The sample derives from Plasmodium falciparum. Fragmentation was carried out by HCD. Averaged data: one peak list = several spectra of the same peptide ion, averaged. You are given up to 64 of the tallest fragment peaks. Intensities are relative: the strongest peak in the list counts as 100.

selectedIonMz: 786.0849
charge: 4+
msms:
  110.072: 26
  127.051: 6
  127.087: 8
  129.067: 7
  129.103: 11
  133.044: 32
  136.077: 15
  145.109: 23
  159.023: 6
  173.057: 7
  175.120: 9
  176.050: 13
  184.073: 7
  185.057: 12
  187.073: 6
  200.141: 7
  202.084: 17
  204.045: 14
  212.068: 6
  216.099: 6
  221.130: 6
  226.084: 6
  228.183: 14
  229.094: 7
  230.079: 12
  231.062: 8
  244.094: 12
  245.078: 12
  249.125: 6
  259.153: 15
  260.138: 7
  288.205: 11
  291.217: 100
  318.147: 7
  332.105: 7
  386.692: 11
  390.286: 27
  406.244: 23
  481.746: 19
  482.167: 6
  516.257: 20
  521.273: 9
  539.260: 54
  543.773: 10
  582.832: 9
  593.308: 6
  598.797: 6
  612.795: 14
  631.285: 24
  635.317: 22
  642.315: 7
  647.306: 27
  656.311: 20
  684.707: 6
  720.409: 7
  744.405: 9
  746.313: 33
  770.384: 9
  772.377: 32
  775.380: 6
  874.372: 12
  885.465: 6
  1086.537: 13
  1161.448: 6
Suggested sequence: (+144.10)-NEQDDQGDDEC(+57.02)GNSTFVSNIHNDDK(+144.10)
Est. probability: 99%
Other contenders: -
Mods: an iTRAQ 4-plex tag on the N-terminus, carbamidomethylation on C11 and an iTRAQ 4-plex tag on K25 | Molecular formula: C119[13C]6H189N37[15N]2O54S | Monoisotopic mass: 3140.3105 Da | Backbone bonds with an ion: 14 of 24 | Order not shown by the fragments: E2-Q3, G7-D9, E10-F16, S18-N19
Fragment matches: 110.072 = H immonium | 133.044 = C(cam) immonium | 145.109 = whole tag | 173.057 = internal GD | 184.073 = internal NS-18 | 202.084 = internal NS | 216.099 = internal QD-28 | 221.130 = internal TF-28 | 230.079 = internal ND | 231.062 = internal DD | 244.094 = internal QD | 245.078 = internal DE | 249.125 = internal TF | 259.153 = b1 | 291.217 = y1 | 332.105 = internal C(+57.02)GN | 386.692 = y5(2+) | 406.244 = y2 | 482.167 = internal HNDD | 516.257 = b3 | 521.273 = y3 | 543.773 = y8(2+) | 593.308 = y9(2+) | 631.285 = b4 | 635.317 = y4 | 746.313 = b5 | 772.377 = y5 | 874.372 = b6 | 885.465 = y6 | 1086.537 = y8 | 1161.448 = b9